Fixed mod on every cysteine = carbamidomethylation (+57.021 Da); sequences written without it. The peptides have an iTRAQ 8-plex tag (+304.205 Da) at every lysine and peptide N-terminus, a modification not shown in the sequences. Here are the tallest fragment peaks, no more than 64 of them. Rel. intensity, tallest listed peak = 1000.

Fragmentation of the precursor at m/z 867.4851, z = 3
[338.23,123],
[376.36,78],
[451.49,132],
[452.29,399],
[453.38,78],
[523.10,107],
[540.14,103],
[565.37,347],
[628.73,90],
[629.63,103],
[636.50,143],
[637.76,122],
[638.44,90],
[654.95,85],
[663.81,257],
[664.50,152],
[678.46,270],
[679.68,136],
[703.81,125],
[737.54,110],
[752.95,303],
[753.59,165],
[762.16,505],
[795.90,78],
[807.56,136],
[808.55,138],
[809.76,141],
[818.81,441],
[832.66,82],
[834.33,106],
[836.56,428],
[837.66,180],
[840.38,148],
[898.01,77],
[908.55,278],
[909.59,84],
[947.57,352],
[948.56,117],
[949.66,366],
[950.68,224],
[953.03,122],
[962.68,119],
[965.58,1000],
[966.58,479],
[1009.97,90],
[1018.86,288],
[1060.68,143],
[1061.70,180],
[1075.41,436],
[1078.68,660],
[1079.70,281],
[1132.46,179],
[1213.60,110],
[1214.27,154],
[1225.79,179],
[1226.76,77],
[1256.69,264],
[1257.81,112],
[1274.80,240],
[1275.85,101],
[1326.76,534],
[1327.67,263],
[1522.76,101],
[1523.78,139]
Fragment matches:
338.23	y2
452.29	y3
565.37	y4
678.46	y5
807.56	y6
908.55	y7
965.58	y8
1274.80	y11
376.36	b1
636.50	b3
737.54	b4
836.56	b5
949.66	b6
1225.79	b8
1326.76	b9
818.81	b12++
1018.86	b16++
1075.41	b17++
1132.46	b18++
1213.60	b19++
947.57	y8-H2O
809.76	b12-H2O++
808.55	a5
540.14	y9++ or b7++
752.95	b11-H2O++ or y13-H2O++
762.16	y13++ or b11++
1060.68	b7-H2O or y9-H2O
1061.70	y9-NH3 or b7-NH3
1078.68	y9 or b7
1522.76	y13 or b11
453.38	y3 M+1
837.66	b5 M+1
909.59	y7 M+1
950.68	b6 M+1
966.58	y8 M+1
1226.76	b8 M+1
1275.85	y11 M+1
1327.67	b9 M+1
Potential peptides: {"AFITVLEM(+15.99)TPVLGTEIINYR": 0.90}
PTMs: oxidation on M8 | Elemental formula: C112[13C]7H194N27[15N]O34S | Calculated monoisotopic mass: 2599.4238 Da | Precursor mass error: +3.7 ppm | Explained intensity: 75% | From protein: Gephyrin (Gphn, Q03555) | Protein positions: 361-380 | Residues whose order the peaks leave open: F2-I3, E7-M8, P10-L12

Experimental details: The sample material stems from Rattus rattus. Sample details: material: INS-1E insulinoma cells; strain: INS-1E. Enzyme used for proteolysis: trypsin. Instrument: LTQ Orbitrap Velos (fragmentation by CID). Fragment tolerance: 0.5 m/z.